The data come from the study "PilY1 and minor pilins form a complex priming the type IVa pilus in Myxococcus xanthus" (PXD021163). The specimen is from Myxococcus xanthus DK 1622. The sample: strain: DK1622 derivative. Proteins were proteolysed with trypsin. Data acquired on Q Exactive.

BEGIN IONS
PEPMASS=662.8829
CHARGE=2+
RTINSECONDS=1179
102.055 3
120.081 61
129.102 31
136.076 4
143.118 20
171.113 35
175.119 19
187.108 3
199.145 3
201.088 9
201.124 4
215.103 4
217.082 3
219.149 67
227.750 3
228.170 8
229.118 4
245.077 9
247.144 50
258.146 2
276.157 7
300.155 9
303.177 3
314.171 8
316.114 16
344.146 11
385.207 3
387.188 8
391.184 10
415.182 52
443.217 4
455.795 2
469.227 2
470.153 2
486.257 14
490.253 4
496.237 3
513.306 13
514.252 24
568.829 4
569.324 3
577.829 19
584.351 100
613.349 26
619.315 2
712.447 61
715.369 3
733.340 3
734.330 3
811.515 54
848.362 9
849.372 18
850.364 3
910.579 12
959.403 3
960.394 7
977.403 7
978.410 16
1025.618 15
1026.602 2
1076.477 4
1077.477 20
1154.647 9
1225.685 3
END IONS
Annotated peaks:
175.119: y1
303.177: y2
584.351: y5
712.447: y6
811.515: y7
910.579: y8
455.795: y8++
1025.618: y9
513.306: y9++
1154.647: y10
577.829: y10++
1225.685: y11
613.349: y11++
171.113: b2
300.155: b3
415.182: b4
514.252: b5
568.829: y10-H2O++
496.237: b5-H2O
143.118: a2
387.188: a4
486.257: a5
187.108: int(DV-CO)
199.145: int(VV)
201.088: int(AE)
215.103: int(DV)
217.082: int(ED-CO)
228.170: int(VK)
245.077: int(ED)
314.171: int(DVV)
316.114: int(AED)
344.146: int(EDV)
443.217: int(EDVV)
102.055: imm E
Candidates:
  VAEDVVKPALQR (prob. 0.99)
Precursor mass error: +0.1 ppm; Backbone bonds with an ion: 9 of 11; Protein's organism: Myxococcus xanthus; Measured neutral mass: 1323.751 Da; Residues whose order the peaks leave open: P8-L10